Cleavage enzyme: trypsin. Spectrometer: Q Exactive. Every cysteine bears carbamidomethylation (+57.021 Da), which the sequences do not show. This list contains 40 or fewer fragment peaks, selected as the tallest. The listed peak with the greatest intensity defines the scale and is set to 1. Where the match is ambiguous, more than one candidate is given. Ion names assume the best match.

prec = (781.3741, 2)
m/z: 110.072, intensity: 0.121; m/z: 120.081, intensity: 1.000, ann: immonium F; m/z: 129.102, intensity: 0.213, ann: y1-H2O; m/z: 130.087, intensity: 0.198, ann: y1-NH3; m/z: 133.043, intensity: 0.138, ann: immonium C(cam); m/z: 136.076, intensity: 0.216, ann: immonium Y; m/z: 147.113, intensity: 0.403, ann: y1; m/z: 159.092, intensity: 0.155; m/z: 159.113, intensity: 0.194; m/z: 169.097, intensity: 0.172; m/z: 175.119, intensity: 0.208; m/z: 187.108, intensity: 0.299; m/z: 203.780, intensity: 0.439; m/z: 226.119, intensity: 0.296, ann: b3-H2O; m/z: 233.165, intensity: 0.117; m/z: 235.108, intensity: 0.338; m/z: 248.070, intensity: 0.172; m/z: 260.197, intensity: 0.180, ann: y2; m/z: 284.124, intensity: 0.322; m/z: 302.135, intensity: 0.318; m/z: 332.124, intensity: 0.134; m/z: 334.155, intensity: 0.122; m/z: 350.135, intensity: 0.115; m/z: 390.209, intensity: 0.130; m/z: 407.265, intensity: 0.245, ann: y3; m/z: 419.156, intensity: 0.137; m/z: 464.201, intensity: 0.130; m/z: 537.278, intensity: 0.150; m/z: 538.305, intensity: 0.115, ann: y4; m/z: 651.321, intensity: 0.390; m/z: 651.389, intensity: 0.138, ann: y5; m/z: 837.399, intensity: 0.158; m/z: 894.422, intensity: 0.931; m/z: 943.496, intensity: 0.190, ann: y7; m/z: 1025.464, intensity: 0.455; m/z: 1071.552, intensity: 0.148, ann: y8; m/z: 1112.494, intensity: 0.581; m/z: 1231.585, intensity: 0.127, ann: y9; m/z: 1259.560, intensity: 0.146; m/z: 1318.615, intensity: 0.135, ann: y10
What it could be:
- GSVSCQYELMFIK (prob. 99%)
PTMs: only the fixed ones
Molecular formula: C69H108N16O21S2
Calculated mass: 1560.7316 Da
Mass error: +1.3 ppm
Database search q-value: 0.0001
Neutral mass: 1560.734 Da
Order not fixed by the main ion series: G1-V3, Y7-E8